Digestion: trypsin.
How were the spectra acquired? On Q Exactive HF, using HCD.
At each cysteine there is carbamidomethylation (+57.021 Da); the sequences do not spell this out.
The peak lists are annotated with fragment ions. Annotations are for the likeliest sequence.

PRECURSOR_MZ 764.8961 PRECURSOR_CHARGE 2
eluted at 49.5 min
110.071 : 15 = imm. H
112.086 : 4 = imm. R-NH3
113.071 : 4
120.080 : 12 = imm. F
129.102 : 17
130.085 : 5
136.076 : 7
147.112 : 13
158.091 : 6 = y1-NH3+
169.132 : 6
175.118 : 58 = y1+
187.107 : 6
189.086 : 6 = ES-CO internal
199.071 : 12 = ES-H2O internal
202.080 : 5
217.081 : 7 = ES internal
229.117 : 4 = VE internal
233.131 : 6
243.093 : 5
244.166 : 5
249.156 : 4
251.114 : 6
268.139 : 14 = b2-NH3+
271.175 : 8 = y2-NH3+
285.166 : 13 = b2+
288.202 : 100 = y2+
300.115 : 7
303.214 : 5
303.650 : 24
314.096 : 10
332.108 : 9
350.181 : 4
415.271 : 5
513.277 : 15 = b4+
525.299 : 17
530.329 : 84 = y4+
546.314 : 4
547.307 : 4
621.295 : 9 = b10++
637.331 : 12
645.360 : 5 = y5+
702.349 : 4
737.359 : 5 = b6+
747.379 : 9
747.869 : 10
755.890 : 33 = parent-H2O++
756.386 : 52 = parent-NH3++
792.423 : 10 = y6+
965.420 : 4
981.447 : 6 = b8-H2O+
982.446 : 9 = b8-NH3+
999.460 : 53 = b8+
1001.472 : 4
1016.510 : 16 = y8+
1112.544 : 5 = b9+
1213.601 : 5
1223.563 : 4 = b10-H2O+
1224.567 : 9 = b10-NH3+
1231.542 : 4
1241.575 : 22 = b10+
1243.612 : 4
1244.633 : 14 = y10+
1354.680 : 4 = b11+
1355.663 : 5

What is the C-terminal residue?
Arginine, written R.

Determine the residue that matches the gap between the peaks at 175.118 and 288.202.
The residue matching the gap of 113.084 is leucine or isoleucine (L/I), residue mass 113.084.

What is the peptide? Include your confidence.
1) QRVESHFDLELR (confidence 0.99)

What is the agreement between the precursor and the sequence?
Referenced to the computed m/z of 764.8970, the error is -1.1 ppm.